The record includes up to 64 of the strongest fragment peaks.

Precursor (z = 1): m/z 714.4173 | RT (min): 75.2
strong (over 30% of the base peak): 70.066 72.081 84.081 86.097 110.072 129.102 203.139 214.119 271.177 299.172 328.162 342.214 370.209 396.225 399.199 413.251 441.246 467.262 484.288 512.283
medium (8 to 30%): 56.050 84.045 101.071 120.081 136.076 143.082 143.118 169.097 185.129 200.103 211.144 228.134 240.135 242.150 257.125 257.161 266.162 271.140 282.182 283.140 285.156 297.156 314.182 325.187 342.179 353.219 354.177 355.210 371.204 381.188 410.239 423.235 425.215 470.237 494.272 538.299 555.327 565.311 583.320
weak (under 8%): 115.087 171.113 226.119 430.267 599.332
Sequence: GLGAAAAAL
Estimated probability: 0.40
Lower-ranked matches: AAAAGGLAL, 0.40
Measured neutral mass: 713.410 Da
Peak annotations for the leading candidate: 203.14 [y2 +AL]; 171.11 [b2 +GL]; 228.13 [b3 +G]; 299.17 [b4 +A]; 370.21 [b5 +A]; 441.25 [b6 +A]; 512.28 [b7 +A]; 583.32 [b8 +A]; 185.13 [y2-H2O]; 423.24 [b6-H2O]; 494.27 [b7-H2O]; 565.31 [b8-H2O]; 143.12 [a2]; 271.18 [a4]; 342.21 [a5]; 413.25 [a6]; 484.29 [a7]; 555.33 [a8]; 200.10 [internal-GAA]; 214.12 [internal-AAA]; 242.15 [internal-LGA]; 271.14 [internal-GAAA]; 285.16 [internal-AAAA]; 86.10 [imm(L/I)]

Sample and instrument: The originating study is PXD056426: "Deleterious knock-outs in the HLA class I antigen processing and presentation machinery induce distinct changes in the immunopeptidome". Species of origin: Homo sapiens. Was there a digestion step? No, the peptides were measured without protease treatment. These are HCD spectra acquired on Q Exactive HF.